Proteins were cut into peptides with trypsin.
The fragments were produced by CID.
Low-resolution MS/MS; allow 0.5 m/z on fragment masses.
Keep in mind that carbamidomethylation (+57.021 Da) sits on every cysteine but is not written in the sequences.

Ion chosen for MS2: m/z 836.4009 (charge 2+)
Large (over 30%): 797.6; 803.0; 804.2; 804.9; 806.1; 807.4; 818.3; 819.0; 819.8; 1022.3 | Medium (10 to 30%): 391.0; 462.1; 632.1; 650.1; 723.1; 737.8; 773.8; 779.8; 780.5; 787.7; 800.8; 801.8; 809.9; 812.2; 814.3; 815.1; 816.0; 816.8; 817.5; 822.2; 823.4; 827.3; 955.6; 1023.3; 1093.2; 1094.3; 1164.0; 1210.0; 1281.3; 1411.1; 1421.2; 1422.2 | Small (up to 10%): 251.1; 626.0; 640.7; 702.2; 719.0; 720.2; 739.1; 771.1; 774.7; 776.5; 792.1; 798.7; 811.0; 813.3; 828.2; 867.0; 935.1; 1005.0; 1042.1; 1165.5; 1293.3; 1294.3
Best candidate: IHQEAASESSGLAESR
Confidence: confident
PTMs: none | Formula: C67H110N22O28 | Precursor error: +0.8 ppm | Bonds covered: 7 of 15 | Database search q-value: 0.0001 | Order not shown by the fragments: E4-A5, S7-L12, E14-R16
Assigned peaks:
- 251.1: b2
- 391.0: y3
- 462.1: y4
- 632.1: y6 or b6-H2O
- 650.1: b6
- 719.0: y7 or b7-H2O
- 720.2: b7-NH3
- 779.8: y15++
- 827.3: precursor-H2O++
- 935.1: y9 or b9-H2O
- 1005.0: y10-NH3
- 1022.3: y10
- 1023.3: y10 13C
- 1093.2: y11
- 1281.3: b13
- 1293.3: y13
- 1421.2: y14
- 1422.2: y14 13C